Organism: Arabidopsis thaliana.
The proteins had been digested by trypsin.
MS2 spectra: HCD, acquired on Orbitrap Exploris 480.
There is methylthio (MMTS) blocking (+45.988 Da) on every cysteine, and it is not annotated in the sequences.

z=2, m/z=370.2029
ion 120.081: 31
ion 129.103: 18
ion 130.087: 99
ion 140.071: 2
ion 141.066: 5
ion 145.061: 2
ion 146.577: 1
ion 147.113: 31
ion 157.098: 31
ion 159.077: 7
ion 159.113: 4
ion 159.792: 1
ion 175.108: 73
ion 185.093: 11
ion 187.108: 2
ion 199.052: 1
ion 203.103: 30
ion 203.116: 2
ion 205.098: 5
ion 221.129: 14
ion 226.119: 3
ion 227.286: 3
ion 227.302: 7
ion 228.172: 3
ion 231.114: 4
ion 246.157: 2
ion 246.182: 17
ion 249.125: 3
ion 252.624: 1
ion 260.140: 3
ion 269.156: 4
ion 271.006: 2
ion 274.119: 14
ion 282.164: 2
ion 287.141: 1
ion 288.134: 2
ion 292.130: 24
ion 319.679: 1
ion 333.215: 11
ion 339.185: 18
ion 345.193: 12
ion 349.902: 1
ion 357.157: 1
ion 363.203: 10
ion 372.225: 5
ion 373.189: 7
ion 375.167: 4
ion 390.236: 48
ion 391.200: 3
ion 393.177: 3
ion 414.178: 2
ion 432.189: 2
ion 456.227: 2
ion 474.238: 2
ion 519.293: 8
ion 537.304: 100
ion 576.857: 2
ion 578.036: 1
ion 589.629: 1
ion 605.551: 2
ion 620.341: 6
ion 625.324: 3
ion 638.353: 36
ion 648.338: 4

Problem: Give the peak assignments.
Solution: 147.113 (y1), 246.182 (y2), 333.215 (y3), 390.236 (y4), 537.304 (y5), 269.156 (y5(2+)), 638.353 (y6), 319.679 (y6(2+)), 203.103 (b2), 129.103 (y1-18), 130.087 (y1-17), 228.172 (y2-18), 372.225 (y4-18), 187.108 (y4-17(2+)), 519.293 (y5-18), 620.341 (y6-18), 185.093 (b2-18), 175.108 (a2), 145.061 (int GS), 205.098 (int FG), 221.129 (int TF-28), 231.114 (int TF-18), 249.125 (int TF), 274.119 (int FGS-18), 292.130 (int FGS), 391.200 (int FGSV), 393.177 (int TFGS), 120.081 (immonium F)

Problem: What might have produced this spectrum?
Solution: TTFGSVK
Est. probability: 99%

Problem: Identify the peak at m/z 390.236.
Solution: For m/z 390.236, the assignment is y4: the last 4 residues (GSVK), charge 1+.

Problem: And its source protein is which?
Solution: Lipoyl-binding domain-containing protein (Q9LW10), residues 48 to 54; the same sequence is also encoded elsewhere (other genes: 3).